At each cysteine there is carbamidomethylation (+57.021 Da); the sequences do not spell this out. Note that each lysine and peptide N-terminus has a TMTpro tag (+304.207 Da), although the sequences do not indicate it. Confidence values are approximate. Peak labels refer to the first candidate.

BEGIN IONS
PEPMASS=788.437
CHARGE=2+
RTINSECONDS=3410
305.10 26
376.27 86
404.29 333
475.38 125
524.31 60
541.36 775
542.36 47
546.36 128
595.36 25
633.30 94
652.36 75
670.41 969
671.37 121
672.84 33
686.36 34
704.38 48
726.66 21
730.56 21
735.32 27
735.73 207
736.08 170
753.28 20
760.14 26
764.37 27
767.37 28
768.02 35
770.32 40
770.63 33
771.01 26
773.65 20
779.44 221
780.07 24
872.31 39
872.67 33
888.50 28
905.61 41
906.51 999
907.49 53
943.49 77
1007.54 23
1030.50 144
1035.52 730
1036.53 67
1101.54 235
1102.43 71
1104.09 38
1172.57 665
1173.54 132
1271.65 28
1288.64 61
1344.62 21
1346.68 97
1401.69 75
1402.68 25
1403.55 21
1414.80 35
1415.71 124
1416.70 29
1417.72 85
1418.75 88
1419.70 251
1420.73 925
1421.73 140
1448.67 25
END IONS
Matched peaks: 376.27 (a1) | 404.29 (b1) | 475.38 (b2) | 524.31 (y5-NH3) | 541.36 (y5) | 542.36 (y5 iso1) | 546.36 (b3) | 633.30 (b4) | 652.36 (y6-H2O) | 670.41 (y6) | 671.37 (y6 iso1) | 686.36 (b5-H2O) | 704.38 (b5) | 767.37 (y7-H2O) | 779.44 (p-H2O++) | 888.50 (b7-H2O) | 906.51 (b7) | 907.49 (b7 iso1) | 943.49 (y9) | 1007.54 (a8) | 1030.50 (y10) | 1035.52 (b8) | 1036.53 (b8 iso1) | 1101.54 (y11) | 1102.43 (y11 iso1) | 1172.57 (y12) | 1173.54 (y12 iso1) | 1271.65 (b11-NH3) | 1288.64 (b11) | 1401.69 (b12) | 1402.68 (b12 iso1)
Likeliest peptide: VAASASDEPGVLR
Match confidence: very high
Alternative assignments: none in contention
PTMs: only the fixed ones
Monoisotopic mass: 1574.8589 Da
Matched intensity: 70%
Backbone bonds with an ion: 9 of 12
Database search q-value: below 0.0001
Source protein: DUF4232 domain-containing protein (KY5_5273c, A0A291QF04)
Position in protein: 47-59
Order not fixed by the main ion series: S6-D7, P9-V11

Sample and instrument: Sample from Streptomyces formicae. Sample details: material: whole-cell biomass; medium: SFM agar; time: 5 days growth. The peptides come from proteins digested with trypsin. Fragmentation: CID; instrument: Orbitrap Eclipse. Fragment tolerance: 0.5 m/z.